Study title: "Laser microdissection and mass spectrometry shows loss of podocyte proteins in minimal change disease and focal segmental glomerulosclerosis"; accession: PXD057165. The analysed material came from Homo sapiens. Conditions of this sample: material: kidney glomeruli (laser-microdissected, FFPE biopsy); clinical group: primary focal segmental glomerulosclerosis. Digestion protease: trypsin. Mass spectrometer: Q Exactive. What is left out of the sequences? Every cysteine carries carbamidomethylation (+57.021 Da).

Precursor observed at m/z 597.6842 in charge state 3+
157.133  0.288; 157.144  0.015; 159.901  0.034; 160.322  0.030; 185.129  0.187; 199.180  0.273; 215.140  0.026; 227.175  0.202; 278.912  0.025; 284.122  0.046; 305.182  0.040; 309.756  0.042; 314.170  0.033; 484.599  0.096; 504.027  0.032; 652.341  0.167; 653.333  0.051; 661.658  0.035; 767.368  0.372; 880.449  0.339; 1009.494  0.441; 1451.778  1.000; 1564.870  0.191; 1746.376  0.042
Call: no confident match
Measured neutral mass: 1790.031 Da